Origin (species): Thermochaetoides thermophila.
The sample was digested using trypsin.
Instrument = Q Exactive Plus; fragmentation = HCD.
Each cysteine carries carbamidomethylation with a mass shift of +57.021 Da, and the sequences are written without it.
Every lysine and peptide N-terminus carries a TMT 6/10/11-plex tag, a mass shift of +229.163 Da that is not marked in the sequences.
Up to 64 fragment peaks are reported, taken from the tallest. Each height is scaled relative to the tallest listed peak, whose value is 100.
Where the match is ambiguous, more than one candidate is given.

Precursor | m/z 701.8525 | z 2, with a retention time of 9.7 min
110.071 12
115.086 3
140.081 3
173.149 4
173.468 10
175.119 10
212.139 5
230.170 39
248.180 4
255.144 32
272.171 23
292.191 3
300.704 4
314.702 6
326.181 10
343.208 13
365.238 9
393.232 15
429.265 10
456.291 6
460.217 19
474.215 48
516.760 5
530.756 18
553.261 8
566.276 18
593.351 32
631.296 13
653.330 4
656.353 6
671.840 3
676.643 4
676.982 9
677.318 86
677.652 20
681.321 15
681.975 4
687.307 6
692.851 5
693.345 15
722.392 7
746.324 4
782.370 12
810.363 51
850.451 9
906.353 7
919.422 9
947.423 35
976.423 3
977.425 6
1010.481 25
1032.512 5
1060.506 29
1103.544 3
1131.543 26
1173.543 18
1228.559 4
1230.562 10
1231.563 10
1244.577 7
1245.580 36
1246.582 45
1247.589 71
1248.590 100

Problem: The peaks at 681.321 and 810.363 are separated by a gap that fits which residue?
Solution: Delta = 129.042; match: glutamate (E) (residue mass 129.043).

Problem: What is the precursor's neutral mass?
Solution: Applying (m/z − 1.00728) × 2 yields 1401.690 Da.

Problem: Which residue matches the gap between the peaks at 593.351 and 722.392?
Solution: The difference is 129.041, which corresponds to glutamate (E), residue mass 129.043.

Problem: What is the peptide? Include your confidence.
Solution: YCQEHLAPR
Estimated confidence: probable

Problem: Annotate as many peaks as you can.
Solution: {"immonium H": 110.071, "y1": 175.119, "intact tag": 230.170, "y2-NH3": 255.144, "y2": 272.171, "y3-NH3": 326.181, "y3": 343.208, "a1": 365.238, "b1": 393.232, "y4": 456.291, "b5++": 474.215, "b6++": 530.756, "b2": 553.261, "b7++": 566.276, "y5": 593.351, "a3": 653.330, "b3": 681.321, "parent-H2O++": 692.851, "parent-NH3++": 693.345, "y6": 722.392, "a4": 782.370, "b4": 810.363, "y7": 850.451, "a5": 919.422, "b5": 947.423, "y8": 1010.481, "a6": 1032.512, "b6": 1060.506, "a7": 1103.544, "b7": 1131.543}

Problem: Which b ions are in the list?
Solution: b1, b2, b3, b4, b5, b6 and b7.

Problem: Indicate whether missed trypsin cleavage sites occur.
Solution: None.

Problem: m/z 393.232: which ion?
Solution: mz=393.232; ion=b1; description=the first residue (Y), charge 1+